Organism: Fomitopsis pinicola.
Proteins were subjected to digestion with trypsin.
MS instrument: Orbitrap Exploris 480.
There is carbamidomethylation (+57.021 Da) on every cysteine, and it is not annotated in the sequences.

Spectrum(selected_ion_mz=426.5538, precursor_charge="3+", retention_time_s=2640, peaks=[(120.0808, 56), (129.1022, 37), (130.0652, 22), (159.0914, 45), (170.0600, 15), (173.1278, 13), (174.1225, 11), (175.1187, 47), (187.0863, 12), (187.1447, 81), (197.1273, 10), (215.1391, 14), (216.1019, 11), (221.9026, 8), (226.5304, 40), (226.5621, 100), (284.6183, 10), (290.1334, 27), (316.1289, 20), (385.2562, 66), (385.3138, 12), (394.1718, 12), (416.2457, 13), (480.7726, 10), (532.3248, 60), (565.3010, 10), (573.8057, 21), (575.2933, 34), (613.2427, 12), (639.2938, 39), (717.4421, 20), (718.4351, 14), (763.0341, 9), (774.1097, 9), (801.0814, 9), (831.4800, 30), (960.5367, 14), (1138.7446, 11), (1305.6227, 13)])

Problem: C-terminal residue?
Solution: R = arginine.

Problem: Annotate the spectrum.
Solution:
* 175.12 = y1
* 385.26 = y3
* 532.32 = y4
* 717.44 = y6
* 831.48 = y7
* 416.25 = y7²⁺
* 960.54 = y8
* 480.77 = y8²⁺
* 573.81 = y9²⁺
* 565.30 = y9-NH3²⁺
* 290.13 = a2
* 316.13 = WE internal
* 120.08 = imm(F)
* 159.09 = imm(W)

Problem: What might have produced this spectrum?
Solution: MWENGKFPIR, 99%

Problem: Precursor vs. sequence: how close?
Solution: That is an error of +0.7 ppm, since the calculated m/z is 426.5535.

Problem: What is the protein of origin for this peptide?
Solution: fumarate reductase (NADH) (FOMPIDRAFT_1025451, S8FCR1, Fomitopsis schrenkii), residues 297 to 306.

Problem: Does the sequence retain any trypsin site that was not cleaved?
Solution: Yes, 1: after K6.